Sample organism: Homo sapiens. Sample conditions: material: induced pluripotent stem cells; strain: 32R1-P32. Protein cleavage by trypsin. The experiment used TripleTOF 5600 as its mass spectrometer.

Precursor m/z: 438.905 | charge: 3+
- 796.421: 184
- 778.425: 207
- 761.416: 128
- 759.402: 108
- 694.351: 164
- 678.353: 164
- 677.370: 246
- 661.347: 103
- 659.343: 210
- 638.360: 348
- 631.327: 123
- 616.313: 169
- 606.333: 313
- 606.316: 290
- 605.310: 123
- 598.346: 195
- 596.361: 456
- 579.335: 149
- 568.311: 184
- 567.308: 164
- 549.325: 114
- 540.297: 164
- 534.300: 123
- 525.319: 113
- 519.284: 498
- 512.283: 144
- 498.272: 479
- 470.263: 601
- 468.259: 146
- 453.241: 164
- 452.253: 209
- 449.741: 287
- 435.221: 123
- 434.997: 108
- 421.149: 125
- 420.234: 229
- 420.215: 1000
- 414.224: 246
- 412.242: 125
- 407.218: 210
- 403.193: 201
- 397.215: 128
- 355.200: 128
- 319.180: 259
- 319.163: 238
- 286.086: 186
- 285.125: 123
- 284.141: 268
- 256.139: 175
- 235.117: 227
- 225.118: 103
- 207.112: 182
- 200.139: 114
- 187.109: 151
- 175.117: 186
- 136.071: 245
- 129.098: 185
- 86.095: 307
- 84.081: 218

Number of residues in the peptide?
13 residues long.

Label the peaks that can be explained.
175.117: y1 +R
420.215: y4 +TGS
519.284: y5 +V
606.316: y6 +S
677.370: y7 +A
470.263: b4
567.308: b5 +P
638.360: b6 +A
796.421: b8 +AS
403.193: y4-NH3
659.343: y7-H2O
414.224: y9-H2O++
225.118: b2-NH3
452.253: b4-H2O
453.241: b4-NH3
778.425: b8-H2O
86.095: L/I immonium

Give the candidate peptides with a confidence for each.
QILDPAASVTGSR (firm, 99%)

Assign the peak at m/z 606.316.
For m/z 606.316, the assignment is y6: the last 6 residues (SVTGSR), charge 1+.

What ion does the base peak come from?
The peak at m/z 420.215 is y4: the last 4 residues (TGSR), charge 1+.